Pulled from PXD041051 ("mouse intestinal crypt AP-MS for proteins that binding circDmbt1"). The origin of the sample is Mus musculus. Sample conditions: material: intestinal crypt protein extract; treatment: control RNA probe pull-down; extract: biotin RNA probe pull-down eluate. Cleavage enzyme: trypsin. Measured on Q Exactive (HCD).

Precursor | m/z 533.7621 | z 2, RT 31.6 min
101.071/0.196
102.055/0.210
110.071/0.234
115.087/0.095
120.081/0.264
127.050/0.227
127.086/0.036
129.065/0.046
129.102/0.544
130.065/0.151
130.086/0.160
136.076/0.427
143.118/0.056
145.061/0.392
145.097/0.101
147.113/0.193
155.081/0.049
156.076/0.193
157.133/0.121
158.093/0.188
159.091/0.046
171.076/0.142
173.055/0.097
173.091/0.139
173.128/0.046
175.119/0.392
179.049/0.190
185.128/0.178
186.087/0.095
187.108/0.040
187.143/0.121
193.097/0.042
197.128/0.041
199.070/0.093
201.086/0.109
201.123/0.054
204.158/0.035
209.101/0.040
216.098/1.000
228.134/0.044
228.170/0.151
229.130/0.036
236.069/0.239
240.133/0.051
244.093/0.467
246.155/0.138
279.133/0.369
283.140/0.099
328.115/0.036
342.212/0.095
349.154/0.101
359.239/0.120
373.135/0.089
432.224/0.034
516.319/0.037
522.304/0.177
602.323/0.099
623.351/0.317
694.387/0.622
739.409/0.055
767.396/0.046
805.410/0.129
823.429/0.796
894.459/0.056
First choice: (cam)-DAEATYLAR 85%
Modifications: carbamidomethylation on the N-terminus
Molecular formula: C45H71N13O17
Mass error: +0.5 ppm
Explained intensity: 56%
Backbone bonds with an ion: 8 of 8
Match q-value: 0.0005
Taxon: Mus musculus
Measured neutral mass: 1065.510 Da
Peaks accounted for:
y1 175.119
y2 246.155
y3 359.239
y4 522.304
y5 623.351
y6 694.387
y7 823.429
y8 894.459
b1 173.055
b2 244.093
b3 373.135
y1-NH3 158.093
y2-NH3 229.130
y3-NH3 342.212
a1 145.061
a2 216.098
int. AT-CO 145.097
int. AT-H2O 155.081
int. LA-CO 157.133
int. AT 173.091
int. LA 185.128
int. AE 201.086
immonium E 102.055
immonium Y 136.076